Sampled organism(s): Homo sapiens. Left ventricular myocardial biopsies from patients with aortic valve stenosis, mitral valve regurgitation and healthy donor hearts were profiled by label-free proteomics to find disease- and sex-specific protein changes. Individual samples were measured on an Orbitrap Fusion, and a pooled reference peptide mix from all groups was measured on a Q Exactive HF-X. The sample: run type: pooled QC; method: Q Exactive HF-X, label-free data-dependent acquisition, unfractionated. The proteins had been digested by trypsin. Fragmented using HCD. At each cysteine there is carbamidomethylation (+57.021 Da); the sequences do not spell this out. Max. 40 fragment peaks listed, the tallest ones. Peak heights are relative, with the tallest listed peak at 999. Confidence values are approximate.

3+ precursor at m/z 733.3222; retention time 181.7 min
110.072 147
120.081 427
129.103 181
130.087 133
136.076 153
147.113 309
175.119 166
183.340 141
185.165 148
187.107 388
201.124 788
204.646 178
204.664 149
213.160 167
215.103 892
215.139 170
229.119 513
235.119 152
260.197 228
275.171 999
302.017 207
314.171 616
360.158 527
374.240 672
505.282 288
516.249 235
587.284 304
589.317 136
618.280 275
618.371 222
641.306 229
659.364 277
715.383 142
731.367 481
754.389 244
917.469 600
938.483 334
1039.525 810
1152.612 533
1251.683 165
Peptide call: DIFGDACDNCLSVLNNDQK (prob. 0.90)
Formula: C89H140N26O35S2 | Theoretical neutral mass: 2196.9416 Da | Mass error: +1.4 ppm | Cleavages seen: 6 of 18 | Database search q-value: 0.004 | Protein: Thrombospondin-4 (THBS4, P35443) | Location: 537-555 | Stretches of unproven order: D1-I2, F3-L11, S12-V13, N15-D17
Fragment ions:
110.072 147 none
120.081 427 imm F
129.103 181 y1-H2O
130.087 133 y1-NH3
136.076 153 none
147.113 309 y1
175.119 166 none
183.340 141 none
185.165 148 none
187.107 388 none
201.124 788 a2
204.646 178 none
204.664 149 none
213.160 167 none
215.103 892 none
215.139 170 none
229.119 513 b2
235.119 152 none
260.197 228 none
275.171 999 y2
302.017 207 none
314.171 616 none
360.158 527 none
374.240 672 none
505.282 288 none
516.249 235 none
587.284 304 y10-NH3++
589.317 136 none
618.280 275 y5
618.371 222 none
641.306 229 none
659.364 277 none
715.383 142 none
731.367 481 y6
754.389 244 none
917.469 600 y8
938.483 334 none
1039.525 810 none
1152.612 533 none
1251.683 165 none